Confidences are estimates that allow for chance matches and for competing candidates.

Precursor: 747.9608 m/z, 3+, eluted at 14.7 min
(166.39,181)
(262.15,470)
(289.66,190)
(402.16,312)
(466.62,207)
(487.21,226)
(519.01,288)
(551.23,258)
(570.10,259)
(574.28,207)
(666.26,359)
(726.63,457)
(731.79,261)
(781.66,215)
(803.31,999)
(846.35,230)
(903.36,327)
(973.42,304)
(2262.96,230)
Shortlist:
1) M(ox)C(cam)KDLDEC(cam)AEGLHDC(cam)ESR at M+1 - probable, 90%
PTMs: oxidation on M1, carbamidomethylation on C2, carbamidomethylation on C8 and carbamidomethylation on C15
Calculated monoisotopic mass: 2239.8602 Da
Explained intensity: 59%
Backbone bonds with an ion: 7 of 17
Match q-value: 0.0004
Observed mass: 2240.861 Da (M+1 peak)
Stretches of unproven order: M1-K3, D4-D6, E7-E10, G11-L12, C15-E16, S17-R18
Peaks accounted for: y2 at 262.15, y6^2 at 402.16, y8^2 at 487.21, y4 at 551.23, y5 at 666.26, y12^2 at 731.79, y6 at 803.31, y15^2 at 903.36, y8 at 973.42

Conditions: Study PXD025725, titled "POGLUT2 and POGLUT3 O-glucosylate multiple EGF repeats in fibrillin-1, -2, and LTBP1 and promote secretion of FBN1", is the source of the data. Sample: Homo sapiens. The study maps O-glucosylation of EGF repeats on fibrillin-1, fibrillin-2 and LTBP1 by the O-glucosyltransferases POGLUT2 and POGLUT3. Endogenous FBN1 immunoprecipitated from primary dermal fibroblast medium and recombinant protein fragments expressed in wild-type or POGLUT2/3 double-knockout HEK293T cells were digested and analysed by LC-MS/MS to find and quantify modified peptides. Recorded for this sample: strain: HEK293T; material: recombinant protein purified from conditioned medium; genotype: wild type; protein: FBN2 C-terminal fragment. Proteins were cut into peptides with trypsin. Acquired on Q Exactive with HCD.